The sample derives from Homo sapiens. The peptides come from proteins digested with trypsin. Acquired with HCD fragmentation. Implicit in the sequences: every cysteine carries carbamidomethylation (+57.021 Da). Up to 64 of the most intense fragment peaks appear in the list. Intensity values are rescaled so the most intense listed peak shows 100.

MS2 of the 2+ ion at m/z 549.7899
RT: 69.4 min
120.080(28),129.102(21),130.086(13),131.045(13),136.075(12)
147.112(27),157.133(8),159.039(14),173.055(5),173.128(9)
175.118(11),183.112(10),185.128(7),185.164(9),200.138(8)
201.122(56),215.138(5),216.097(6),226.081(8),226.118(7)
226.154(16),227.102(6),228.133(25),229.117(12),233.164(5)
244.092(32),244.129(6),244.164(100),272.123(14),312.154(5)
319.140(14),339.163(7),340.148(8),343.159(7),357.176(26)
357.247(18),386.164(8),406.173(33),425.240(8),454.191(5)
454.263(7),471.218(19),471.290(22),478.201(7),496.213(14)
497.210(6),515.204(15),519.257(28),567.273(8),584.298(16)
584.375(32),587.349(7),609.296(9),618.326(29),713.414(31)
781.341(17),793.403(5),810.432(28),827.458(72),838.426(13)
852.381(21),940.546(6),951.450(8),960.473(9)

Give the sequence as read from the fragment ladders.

The precursor, m/z 549.7899 with charge state 2+, has neutral mass 1097.565 Da.

The y series goes from the C-terminus, and its starting value is water plus a proton (19.018):
y1 147.112: +128.094 = K
y2 244.164: +97.052 = P
y3 357.247: +113.083 = L/I
y4 471.290: +114.043 = N
y5 584.375: +113.085 = L/I
y6 713.414: +129.039 = E
y7 827.458: +114.044 = N
y8 940.546: +113.088 = L/I
Between the last y ion and the whole peptide (MH+): 158.03 = D with the terminal +43.01

The b series is read from the N-terminus and starts from a proton (1.007):
b1 159.039: +158.032 = D with the terminal +43.01
b2 272.123: +113.084 = L/I
b3 386.164: +114.041 = N
b4 515.204: +129.040 = E

The peptide comes out as (carb)-DINELNLPK, calculated mass 1097.572 Da. The masses do not tell L from I, so that choice is not read from the ladders.

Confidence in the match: firm, 99%
Assignments: [(129.102, "y1-H2O"), (130.086, "y1-NH3"), (131.045, "a1"), (147.112, "y1"), (159.039, "b1"), (200.138, "internal-IN-CO"), (216.097, "internal-NE-CO"), (226.081, "internal-NE-H2O"), (226.154, "y2-H2O"), (228.133, "internal-IN"), (244.092, "internal-NE"), (244.129, "a2"), (244.164, "y2"), (272.123, "b2"), (339.163, "internal-INE-H2O"), (357.176, "internal-INE"), (357.247, "y3"), (386.164, "b3"), (454.263, "y4-NH3"), (471.218, "internal-NELN"), (471.290, "y4"), (515.204, "b4"), (584.375, "y5"), (713.414, "y6"), (810.432, "y7-NH3"), (827.458, "y7"), (940.546, "y8")]